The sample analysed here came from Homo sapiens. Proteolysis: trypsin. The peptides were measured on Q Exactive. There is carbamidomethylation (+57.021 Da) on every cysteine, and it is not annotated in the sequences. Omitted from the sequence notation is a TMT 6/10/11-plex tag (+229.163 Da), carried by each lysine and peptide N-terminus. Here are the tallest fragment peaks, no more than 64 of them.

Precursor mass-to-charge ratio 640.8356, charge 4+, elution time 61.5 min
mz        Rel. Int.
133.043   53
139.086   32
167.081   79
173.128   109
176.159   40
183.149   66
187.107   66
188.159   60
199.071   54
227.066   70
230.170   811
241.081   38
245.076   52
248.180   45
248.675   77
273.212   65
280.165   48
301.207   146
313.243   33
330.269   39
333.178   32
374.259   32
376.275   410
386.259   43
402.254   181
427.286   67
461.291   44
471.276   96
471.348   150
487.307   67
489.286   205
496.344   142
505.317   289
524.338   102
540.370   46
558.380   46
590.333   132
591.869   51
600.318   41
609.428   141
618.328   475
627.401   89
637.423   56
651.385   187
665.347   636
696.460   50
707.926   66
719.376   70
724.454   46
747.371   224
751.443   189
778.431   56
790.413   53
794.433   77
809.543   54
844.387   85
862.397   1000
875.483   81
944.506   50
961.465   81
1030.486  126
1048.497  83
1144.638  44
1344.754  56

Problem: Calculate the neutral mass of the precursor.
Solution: 2559.313 Da, obtained as 4 × (m/z − 1.00728).

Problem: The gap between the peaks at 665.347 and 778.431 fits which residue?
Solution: The distance between the peaks is 113.084, which fits the residue mass of leucine or isoleucine (L/I), 113.084.

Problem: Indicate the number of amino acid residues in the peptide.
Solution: It contains 16 residues.

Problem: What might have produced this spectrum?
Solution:
#1 ATSEEDVSIKS[Phospho]PICEK (99%)

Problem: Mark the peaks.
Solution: 376.275 = y1, 505.317 = y2, 665.347 = y3, 333.178 = y3^2, 778.431 = y4, 875.483 = y5, 301.207 = b1, 402.254 = b2, 489.286 = b3, 618.328 = b4, 747.371 = b5, 862.397 = b6, 961.465 = b7, 1048.497 = b8, 487.307 = y2-H2O, 944.506 = y6-H3PO4, 651.385 = y7-H3PO4^2, 707.926 = y8-H3PO4^2, 751.443 = y9-H3PO4^2, 471.276 = b3-H2O, 600.318 = b4-H2O, 844.387 = b6-H2O, 1030.486 = b8-H2O, 794.433 = b11-H3PO4^2, 273.212 = a1, 374.259 = a2, 461.291 = a3, 590.333 = a4, 719.376 = a5, 187.107 = int. VS, 227.066 = int. ED-H2O, 245.076 = int. ED, 471.348 = int. IK, 540.370 = int. SIK-H2O, 558.380 = int. SIK, 133.043 = Imm-C(cam), 230.170 = tag ion

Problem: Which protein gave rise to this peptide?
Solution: Telomere-associated protein RIF1 (RIF1, Q5UIP0), residues 1606 to 1621.